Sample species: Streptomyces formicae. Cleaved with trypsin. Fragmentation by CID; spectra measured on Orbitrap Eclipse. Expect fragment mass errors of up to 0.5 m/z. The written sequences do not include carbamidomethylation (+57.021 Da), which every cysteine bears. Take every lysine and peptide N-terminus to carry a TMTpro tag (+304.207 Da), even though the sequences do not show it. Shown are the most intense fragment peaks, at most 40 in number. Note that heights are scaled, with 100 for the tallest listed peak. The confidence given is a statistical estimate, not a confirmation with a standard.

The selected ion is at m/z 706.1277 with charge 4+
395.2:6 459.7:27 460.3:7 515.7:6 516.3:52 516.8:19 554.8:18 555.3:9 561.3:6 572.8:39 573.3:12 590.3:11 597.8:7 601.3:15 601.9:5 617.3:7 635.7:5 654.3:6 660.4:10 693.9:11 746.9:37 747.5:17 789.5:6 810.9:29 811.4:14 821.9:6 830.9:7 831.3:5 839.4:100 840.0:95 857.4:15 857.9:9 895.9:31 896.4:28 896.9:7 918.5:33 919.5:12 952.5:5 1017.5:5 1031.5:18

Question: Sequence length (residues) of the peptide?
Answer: 23 residues in total.

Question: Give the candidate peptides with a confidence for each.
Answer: QQVEEIIGQGQQAPSGHIPFTPR, probability 0.99

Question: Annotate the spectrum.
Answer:
459.7	b5++
516.3	b6++
554.8	y10++
561.3	b2
572.8	b7++
590.3	y11++
597.8	y17+++
601.3	b8++
617.3	y5
654.3	y12++
660.4	b3
693.9	b10++
746.9	y14++
789.5	b4
810.9	y15++
821.9	b12++
839.4	y16++
857.4	b13++
895.9	y17++
918.5	b5
919.5	b5 13C
952.5	y18++
1031.5	b6

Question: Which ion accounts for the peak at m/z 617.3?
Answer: m/z: 617.3 | Ion: y5 | Description: the last 5 residues (PFTPR), charge 1+

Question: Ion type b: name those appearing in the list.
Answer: b2, b3, b4, b5, b6, b7, b8, b10, b12 and b13.

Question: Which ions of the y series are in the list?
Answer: y5, y10, y11, y12, y14, y15, y16, y17 and y18.

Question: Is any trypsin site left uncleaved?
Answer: No missed cleavages.